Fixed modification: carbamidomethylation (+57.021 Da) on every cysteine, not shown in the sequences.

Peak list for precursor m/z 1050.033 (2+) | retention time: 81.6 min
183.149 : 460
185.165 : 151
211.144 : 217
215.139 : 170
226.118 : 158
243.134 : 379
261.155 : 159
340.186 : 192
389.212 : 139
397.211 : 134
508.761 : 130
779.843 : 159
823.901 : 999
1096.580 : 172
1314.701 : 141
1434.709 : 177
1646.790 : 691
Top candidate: LEPLPDGSGHFFNLSVQNK (0.90)
Mods: none
Calculated monoisotopic mass: 2098.0484 Da
Matched intensity: 81%
Protein match: Single-stranded DNA-binding protein WHY1, chloroplastic (KK1_031914, A0A151RVD1)
Species: Cajanus cajan
Neutral mass: 2098.051 Da
Residues the ladder does not order: L1-E2, P5-D6, G7-H10, F11-V16, N18-K19
Peak annotations: 183.149: PL-CO internal, 211.144: PL internal, 215.139: a2+, 243.134: b2+, 261.155: y2+, 340.186: b3+, 389.212: y3+, 823.901: y15++, 1096.580: y9+, 1434.709: y13+, 1646.790: y15+

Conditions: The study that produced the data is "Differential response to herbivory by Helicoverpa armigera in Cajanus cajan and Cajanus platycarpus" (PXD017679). Sample from Cajanus cajan. Experimental condition: material: leaf. Enzymatic digestion was performed using trypsin. Source instrument: Q Exactive HF.